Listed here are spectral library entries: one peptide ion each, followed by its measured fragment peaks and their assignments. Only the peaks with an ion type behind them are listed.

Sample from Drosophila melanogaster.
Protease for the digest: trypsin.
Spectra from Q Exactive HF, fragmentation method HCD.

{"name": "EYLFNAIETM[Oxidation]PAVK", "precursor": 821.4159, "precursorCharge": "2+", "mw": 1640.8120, "productMz": [120.081, 129.103, 136.076, 147.113, 169.098, 185.127, 233.166, 246.182, 261.161, 262.119, 265.119, 268.164, 275.103, 293.114, 299.173, 317.219, 333.157, 375.204, 388.187, 396.264, 406.198, 414.272, 446.241, 497.312, 525.270, 535.261, 553.270, 561.307, 649.299, 650.283, 662.357, 720.333, 727.401, 773.384, 791.399, 840.486, 904.483, 911.528, 975.523, 1025.565, 1072.540, 1089.566, 1172.638, 1236.637, 1349.715], "height": [309, 33, 133, 76, 53, 34, 118, 64, 55, 130, 707, 76, 160, 999, 54, 45, 104, 121, 238, 71, 317, 764, 56, 75, 40, 41, 46, 113, 51, 121, 317, 198, 276, 125, 700, 346, 609, 271, 400, 341, 66, 466, 280, 352, 76], "assignment": ["immonium F", "y1-H2O", "immonium Y", "y1", "internal-PA", "internal-AI", "internal-LF-CO", "y2", "internal-LF", "internal-FN", "a2", "internal-PAV", "b2-H2O", "b2", "internal-NAI", "y3", "internal-FNA", "internal-LFN", "b3-H2O", "y4-H2O", "b3", "y4", "internal-LFNA", "y5-CH4SO", "a4", "b4-H2O", "b4", "y5", "b5-H2O", "b5-NH3", "y6", "b6-H2O", "y7-CH4SO", "y7-H2O", "y7", "y8-CH4SO", "y8", "y9-CH4SO", "y9", "y10-CH4SO", "y10-NH3", "y10", "y11-CH4SO", "y11", "y12"]}
Match probability: 0.99

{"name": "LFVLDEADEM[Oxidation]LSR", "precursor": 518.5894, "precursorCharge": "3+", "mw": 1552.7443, "productMz": [120.081, 175.119, 185.166, 201.124, 213.161, 217.082, 229.119, 233.165, 245.077, 261.160, 262.151, 316.116, 328.187, 360.227, 375.235, 475.252, 505.241, 522.272, 587.318, 633.305, 651.314, 702.341, 717.385, 766.341, 773.379, 837.377, 1017.451, 1081.452], "height": [887, 288, 394, 190, 132, 230, 142, 999, 272, 949, 601, 176, 209, 417, 661, 107, 87, 382, 310, 184, 424, 593, 102, 527, 316, 238, 384, 362], "assignment": ["immonium F", "y1", "internal-VL-CO", "internal-LS", "internal-VL", "internal-DE-CO", "internal-LD", "a2", "internal-DE", "b2", "y2", "internal-DEA", "internal-VLD", "b3", "y3", "internal-FVLD", "y4-NH3", "y4", "y5-CH4SO", "y5-H2O", "y5", "y6-CH4SO", "b6", "y6", "y7-CH4SO", "y7", "y9-CH4SO", "y9"]}
Match probability: 0.99